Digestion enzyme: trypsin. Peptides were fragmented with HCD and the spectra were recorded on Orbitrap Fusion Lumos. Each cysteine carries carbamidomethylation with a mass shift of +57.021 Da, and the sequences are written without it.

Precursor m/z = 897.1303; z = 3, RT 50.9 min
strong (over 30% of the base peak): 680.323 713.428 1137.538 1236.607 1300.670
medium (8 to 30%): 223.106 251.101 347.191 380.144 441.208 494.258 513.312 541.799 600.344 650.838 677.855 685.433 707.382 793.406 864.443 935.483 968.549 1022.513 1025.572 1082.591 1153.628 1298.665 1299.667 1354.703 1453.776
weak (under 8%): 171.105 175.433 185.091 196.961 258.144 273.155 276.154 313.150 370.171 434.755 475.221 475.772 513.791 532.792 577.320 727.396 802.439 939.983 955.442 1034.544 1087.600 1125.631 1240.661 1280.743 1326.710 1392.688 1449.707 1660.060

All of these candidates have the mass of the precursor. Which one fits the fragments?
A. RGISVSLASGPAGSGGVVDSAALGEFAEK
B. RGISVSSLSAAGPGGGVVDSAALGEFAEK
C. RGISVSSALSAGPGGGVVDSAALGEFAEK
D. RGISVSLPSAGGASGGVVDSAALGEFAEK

D = RGISVSLPSAGGASGGVVDSAALGEFAEK. Matched b and y ion counts: 23 for A, 19 for B, 19 for C and 26 for D.

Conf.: 99%
Assigned peaks: y2 276.15, y3 347.19, y4 494.26, y6 680.32, y7 793.41, y8 864.44, y9 935.48, y10 1022.51, y11 1137.54, y12 1236.61, y14 1392.69, y15 1449.71, b5 513.31, b6 600.34, b7 713.43, b10 968.55, b11 1025.57, b12 1082.59, b12++ 541.80, b13 1153.63, b13++ 577.32, b14 1240.66, b16 1354.70, b16++ 677.86, b17 1453.78, b17++ 727.40, y2-H2O 258.14, b10-H2O++ 475.77, b12-H2O++ 532.79, b22-H2O++ 939.98, a7 685.43, a13 1125.63, a16 1326.71, internal PS 185.09, internal PSAG 313.15, internal PSAGG 370.17, internal PSAGGA 441.21